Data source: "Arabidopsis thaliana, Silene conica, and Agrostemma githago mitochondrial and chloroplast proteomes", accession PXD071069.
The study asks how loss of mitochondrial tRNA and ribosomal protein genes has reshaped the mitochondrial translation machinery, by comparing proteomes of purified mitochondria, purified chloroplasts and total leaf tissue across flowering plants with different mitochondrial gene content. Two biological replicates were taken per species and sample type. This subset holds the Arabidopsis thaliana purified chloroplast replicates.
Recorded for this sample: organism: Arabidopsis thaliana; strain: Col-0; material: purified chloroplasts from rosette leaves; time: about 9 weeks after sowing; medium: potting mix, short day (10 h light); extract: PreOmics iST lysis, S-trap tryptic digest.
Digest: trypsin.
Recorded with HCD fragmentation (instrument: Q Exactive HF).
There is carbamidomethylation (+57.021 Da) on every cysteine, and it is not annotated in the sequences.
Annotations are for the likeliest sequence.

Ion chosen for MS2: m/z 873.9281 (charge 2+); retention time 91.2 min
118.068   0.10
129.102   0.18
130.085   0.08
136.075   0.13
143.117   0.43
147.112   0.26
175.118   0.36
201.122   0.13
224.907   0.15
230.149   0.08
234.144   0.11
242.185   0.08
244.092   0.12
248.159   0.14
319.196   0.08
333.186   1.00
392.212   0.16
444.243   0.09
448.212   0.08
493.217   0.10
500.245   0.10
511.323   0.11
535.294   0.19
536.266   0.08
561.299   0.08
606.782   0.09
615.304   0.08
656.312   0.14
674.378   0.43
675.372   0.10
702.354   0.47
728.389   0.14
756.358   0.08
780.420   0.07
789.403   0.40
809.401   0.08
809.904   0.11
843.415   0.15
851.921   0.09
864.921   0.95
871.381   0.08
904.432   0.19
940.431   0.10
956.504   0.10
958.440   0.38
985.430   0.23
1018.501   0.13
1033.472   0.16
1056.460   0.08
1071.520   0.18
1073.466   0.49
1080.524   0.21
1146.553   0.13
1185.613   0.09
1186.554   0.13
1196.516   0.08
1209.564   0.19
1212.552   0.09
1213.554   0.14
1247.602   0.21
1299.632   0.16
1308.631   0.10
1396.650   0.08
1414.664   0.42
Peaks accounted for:
- y1, 175.12
- a2, 201.12
- y3, 333.19
- y4, 448.21
- b4, 500.25
- y5, 561.30
- y11-H2O(2+), 615.30
- y6, 674.38
- y12(2+), 702.35
- y7, 789.40
- y14(2+), 809.40
- y14(2+) iso1, 809.90
- b7, 843.42
- prec-H2O(2+), 864.92
- y8, 904.43
- b8-H2O, 940.43
- b8, 958.44
- y9, 1033.47
- b9, 1073.47
- y10, 1146.55
- b10, 1186.55
- y11, 1247.60
- b11, 1299.63
- b12-H2O, 1396.65
- b12, 1414.66
Proposed peptide: EVDRTLEDDIIDSAR (99%)
PTMs: none | Error: -0.9 ppm | Explained intensity: 58% | Bond coverage: 12 of 14 | Observed mass: 1745.842 Da | Residues the ladder does not order: V2-D3, S13-A14